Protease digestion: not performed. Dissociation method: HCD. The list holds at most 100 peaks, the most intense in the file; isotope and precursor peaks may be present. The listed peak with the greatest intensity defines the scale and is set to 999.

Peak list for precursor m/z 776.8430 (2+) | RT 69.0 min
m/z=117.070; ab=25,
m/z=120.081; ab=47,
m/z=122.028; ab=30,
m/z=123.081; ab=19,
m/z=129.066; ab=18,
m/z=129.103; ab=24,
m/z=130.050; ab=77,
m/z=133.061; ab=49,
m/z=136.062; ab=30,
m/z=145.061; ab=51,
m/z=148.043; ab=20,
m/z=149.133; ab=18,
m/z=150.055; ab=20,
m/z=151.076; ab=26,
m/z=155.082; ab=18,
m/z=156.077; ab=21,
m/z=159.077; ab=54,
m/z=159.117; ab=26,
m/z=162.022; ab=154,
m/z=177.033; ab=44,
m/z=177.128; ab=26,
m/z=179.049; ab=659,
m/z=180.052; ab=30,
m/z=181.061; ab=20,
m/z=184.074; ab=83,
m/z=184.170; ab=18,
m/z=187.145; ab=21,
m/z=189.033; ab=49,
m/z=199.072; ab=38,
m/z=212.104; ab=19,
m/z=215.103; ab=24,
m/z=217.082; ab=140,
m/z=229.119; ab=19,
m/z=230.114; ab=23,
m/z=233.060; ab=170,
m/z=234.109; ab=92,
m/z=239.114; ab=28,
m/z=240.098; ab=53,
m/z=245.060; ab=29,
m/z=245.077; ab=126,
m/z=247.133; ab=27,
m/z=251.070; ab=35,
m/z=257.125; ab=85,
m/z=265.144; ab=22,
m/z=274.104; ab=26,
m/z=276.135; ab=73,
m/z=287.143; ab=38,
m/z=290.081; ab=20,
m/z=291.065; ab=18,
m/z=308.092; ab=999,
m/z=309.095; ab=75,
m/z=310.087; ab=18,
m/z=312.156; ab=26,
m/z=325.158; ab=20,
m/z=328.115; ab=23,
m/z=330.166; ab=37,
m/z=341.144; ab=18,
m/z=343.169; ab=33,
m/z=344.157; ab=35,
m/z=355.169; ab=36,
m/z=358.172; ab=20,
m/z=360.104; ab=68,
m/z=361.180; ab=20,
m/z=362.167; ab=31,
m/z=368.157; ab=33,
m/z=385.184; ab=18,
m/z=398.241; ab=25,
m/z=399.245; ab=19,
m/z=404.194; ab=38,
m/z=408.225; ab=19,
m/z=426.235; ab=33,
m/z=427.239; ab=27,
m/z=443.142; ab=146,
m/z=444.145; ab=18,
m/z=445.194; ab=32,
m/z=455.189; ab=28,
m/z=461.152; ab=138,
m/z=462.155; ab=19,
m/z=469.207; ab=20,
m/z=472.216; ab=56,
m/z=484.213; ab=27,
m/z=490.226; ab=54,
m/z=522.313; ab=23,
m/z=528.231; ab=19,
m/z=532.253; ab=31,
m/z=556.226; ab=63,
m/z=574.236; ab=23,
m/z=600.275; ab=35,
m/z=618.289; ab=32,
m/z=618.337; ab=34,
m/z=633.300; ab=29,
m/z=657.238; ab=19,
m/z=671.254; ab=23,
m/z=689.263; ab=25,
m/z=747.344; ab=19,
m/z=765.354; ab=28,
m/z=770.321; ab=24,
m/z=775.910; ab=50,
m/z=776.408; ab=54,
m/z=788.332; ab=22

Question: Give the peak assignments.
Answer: 133.06 is y2 +GG, 234.11 is y3 +T, 362.17 is y4 +Q, 490.23 is y5 +Q, 618.29 is y6 +Q, 765.35 is y7 +F, 245.08 is b2 +DE, 360.10 is b3 +D, 461.15 is b4 +T, 574.24 is b5 +I, 689.26 is b6 +D, 788.33 is b7 +V, 344.16 is y4-H2O, 472.22 is y5-H2O, 600.28 is y6-H2O, 747.34 is y7-H2O, 443.14 is b4-H2O, 556.23 is b5-H2O, 671.25 is b6-H2O, 770.32 is b7-H2O, 217.08 is a2, 312.16 is internal-DTI-H2O, 330.17 is internal-DTI, 358.17 is internal-QQT, 385.18 is internal-QQQ, 404.19 is internal-FQQ, 445.19 is internal-DTID, 532.25 is internal-FQQQ, 120.08 is F immonium, 444.15 is b4-H2O isotope, 462.16 is b4 isotope

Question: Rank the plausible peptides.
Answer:
1. DEDTIDVFQQQTGG (confidence 0.99)

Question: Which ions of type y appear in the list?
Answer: y2, y3, y4, y5, y6 and y7.

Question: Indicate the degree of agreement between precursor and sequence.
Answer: Calculated m/z 776.8417 implies an error of +1.6 ppm.

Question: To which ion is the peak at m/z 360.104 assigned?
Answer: m/z 360.104 is b3: the first 3 residues (DED), charge 1+.